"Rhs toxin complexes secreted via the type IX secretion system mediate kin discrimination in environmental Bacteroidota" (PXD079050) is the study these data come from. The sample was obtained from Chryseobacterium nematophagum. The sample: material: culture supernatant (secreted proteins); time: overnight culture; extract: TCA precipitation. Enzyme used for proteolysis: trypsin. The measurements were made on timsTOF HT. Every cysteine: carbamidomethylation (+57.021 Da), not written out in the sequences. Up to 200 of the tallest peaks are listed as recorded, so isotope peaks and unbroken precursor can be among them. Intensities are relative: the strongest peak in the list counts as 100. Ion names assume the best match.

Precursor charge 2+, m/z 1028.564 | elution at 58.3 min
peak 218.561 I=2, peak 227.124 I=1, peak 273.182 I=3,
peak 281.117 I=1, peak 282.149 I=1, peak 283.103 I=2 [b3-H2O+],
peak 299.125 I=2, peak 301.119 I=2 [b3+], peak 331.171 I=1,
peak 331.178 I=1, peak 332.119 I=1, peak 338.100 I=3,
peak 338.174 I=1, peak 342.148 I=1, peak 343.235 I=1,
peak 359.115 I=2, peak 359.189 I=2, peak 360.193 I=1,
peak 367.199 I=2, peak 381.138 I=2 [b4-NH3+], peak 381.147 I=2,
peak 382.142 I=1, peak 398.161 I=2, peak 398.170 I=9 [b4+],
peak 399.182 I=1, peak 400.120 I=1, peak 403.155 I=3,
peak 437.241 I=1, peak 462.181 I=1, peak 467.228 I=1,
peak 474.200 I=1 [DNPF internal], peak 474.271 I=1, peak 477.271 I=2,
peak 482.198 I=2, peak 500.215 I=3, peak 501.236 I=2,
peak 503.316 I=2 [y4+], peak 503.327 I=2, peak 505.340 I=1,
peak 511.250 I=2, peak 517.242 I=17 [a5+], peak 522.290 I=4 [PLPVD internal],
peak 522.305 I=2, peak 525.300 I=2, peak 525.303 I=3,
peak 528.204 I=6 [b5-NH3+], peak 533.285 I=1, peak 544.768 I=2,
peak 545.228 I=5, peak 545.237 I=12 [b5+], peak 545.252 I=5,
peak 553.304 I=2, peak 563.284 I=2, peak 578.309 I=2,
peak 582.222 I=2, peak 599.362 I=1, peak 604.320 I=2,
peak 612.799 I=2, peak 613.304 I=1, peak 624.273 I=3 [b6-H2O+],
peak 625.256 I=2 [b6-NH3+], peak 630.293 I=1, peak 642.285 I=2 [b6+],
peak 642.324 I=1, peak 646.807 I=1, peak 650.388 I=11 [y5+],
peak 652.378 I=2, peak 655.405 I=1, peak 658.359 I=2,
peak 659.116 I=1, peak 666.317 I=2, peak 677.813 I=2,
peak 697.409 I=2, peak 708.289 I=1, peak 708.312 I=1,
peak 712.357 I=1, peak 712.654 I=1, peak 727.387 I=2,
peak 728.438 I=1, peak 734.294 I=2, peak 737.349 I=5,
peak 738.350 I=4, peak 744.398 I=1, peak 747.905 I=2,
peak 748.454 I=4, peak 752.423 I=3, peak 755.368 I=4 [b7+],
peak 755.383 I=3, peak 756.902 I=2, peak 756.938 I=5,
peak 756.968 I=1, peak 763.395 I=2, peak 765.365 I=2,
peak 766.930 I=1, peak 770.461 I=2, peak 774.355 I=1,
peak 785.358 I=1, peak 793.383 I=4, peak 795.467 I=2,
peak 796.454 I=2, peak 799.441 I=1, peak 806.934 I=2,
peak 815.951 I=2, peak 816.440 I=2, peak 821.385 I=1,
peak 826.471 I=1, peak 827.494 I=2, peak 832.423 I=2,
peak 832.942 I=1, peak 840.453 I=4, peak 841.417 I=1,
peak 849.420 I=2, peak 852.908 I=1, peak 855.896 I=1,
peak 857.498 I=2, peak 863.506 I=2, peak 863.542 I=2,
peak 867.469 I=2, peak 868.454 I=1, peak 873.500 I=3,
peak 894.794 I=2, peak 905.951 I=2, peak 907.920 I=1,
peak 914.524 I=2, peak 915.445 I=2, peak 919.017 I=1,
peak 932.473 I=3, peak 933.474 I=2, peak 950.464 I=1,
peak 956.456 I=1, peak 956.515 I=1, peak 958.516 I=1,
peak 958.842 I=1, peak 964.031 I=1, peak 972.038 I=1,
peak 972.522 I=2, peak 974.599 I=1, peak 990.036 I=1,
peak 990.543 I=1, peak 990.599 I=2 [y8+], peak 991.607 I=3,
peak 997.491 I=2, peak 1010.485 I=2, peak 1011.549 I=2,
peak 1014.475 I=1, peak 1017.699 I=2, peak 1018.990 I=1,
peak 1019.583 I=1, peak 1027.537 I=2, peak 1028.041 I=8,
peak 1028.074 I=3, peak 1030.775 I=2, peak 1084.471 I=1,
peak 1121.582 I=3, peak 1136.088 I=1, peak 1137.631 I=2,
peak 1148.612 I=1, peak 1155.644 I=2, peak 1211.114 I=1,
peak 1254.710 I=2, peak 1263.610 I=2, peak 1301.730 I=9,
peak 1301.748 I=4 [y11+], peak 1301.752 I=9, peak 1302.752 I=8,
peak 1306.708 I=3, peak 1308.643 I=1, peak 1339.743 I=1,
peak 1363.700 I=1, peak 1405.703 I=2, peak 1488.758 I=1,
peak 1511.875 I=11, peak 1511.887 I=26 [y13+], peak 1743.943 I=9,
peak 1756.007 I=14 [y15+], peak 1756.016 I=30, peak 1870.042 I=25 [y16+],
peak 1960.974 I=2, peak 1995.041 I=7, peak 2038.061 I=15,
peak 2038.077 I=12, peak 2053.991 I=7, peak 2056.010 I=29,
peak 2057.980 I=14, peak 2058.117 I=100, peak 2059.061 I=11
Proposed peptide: ADNPFPLPVDQIVFDKLK
Confidence: 99%
Close rivals: none
Modifications: none | Elemental formula: C97H150N22O27 | Monoisotopic mass: 2055.1041 Da | Cleavages seen: 9 of 17 | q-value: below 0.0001 | Source protein: NUDIX hydrolase (D1632_09770, A0A3M7LAW0) | Observed mass: 2055.113 Da